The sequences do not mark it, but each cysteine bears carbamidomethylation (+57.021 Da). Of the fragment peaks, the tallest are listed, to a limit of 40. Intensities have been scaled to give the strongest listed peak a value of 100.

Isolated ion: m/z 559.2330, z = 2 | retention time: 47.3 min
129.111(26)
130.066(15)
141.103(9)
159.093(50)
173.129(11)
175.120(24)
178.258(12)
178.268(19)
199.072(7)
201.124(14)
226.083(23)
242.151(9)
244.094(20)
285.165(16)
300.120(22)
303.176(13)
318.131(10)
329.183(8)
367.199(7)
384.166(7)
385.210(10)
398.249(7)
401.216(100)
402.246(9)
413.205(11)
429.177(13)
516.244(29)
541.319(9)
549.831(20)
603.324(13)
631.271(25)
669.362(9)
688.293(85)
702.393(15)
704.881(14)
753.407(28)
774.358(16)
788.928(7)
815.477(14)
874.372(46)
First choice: ENWGDDPER [0.99]
Modifications: none
Chemical formula: C46H64N14O19
Calculated mass: 1116.4472 Da
Precursor error: +3.8 ppm
Backbone bonds with an ion: 6 of 8
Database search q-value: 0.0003
Species: Rhizobium etli
Order not shown by the fragments: E1-N2, P7-E8
Interpreted peaks:
175.120 y(1)
401.216 y(3)
516.244 y(4)
631.271 y(5)
688.293 y(6)
874.372 y(7)
244.094 b(2)
429.177 y(7)-NH3 2+
226.083 b(2)-H2O
159.093 imm. W

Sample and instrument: The sample is from Rhizobium etli CFN 42. Recorded for this sample: strain: CFN42; material: bacteroids from root nodules; setting: symbiosis with Phaseolus vulgaris; time: 18 days post-inoculation. The protease here was trypsin. The instrument in this experiment was LTQ; ions were fragmented by HCD.